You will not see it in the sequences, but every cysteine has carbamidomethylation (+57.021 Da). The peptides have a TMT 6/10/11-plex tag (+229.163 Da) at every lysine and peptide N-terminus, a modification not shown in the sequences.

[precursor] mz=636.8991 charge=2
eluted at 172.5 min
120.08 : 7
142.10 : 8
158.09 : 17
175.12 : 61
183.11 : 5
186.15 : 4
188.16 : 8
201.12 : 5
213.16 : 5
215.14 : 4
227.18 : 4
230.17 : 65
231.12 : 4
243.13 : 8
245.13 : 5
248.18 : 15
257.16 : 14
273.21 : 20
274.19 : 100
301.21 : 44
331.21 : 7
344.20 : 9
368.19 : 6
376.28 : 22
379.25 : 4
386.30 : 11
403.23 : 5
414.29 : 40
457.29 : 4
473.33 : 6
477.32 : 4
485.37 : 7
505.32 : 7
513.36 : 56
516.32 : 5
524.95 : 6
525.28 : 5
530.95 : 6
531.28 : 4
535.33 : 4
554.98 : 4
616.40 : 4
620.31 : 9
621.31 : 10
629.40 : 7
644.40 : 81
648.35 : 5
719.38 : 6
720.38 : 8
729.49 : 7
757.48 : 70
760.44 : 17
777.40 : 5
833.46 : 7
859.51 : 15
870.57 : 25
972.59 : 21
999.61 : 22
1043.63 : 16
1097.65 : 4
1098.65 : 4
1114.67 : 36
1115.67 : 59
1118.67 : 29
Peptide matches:
1. ALVMLLEVR [very strong]
Modified residues: only the fixed ones
Theoretical neutral mass: 1271.7838 Da
Precursor neutral mass: 1271.784 Da
Fragment ions: 175.12 [y1], 274.19 [y2], 403.23 [y3], 516.32 [y4], 629.40 [y5], 760.44 [y6], 859.51 [y7], 972.59 [y8], 301.21 [b1], 414.29 [b2], 513.36 [b3], 644.40 [b4], 757.48 [b5], 870.57 [b6], 999.61 [b7], 158.09 [y1-17], 257.16 [y2-17], 273.21 [a1], 386.30 [a2], 485.37 [a3], 616.40 [a4], 729.49 [a5], 213.16 [LV internal], 215.14 [LE-28 internal], 227.18 [LL internal], 231.12 [VM internal], 243.13 [LE internal], 245.13 [ML internal], 344.20 [LVM internal], 457.29 [LVML internal], 230.17 [tag ion]

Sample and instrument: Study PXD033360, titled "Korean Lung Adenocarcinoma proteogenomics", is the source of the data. The sample was sourced from Homo sapiens. Experimental condition: material: lung tissue; clinical group: never-smoker lung adenocarcinoma without EGFR or ALK alteration; extract: tryptic peptides, high-pH reversed-phase fraction, global proteome; fraction: 7. enzyme=trypsin. Data were collected with HCD fragmentation on Q Exactive.